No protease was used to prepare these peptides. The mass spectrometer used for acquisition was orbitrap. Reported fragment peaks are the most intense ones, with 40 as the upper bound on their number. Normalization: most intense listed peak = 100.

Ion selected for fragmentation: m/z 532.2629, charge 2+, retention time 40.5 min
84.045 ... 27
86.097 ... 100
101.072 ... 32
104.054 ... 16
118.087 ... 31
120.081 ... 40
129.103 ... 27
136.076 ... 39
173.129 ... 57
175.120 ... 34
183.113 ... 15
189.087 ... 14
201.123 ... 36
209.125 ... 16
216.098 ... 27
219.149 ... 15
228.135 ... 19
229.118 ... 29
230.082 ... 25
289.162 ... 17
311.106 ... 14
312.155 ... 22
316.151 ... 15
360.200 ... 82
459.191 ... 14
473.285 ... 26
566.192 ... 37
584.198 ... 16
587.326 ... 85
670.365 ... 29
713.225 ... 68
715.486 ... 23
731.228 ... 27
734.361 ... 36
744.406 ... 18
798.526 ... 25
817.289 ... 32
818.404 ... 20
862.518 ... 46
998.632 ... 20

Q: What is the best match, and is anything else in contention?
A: ESLM[Oxidation]NIANR (0.99)

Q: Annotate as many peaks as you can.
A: immonium E-H2O 84.045, immonium L/I 86.097, immonium M 104.054, y1 175.120, a2 189.087, y2 289.162, b3-H2O 312.155, y3 360.200, b4-H2O 459.191, y4 473.285, y5 587.326, y6-CH4SO 670.365, y6 734.361

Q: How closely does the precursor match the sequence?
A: By calculation the m/z is 532.2637, which means an error of -1.5 ppm.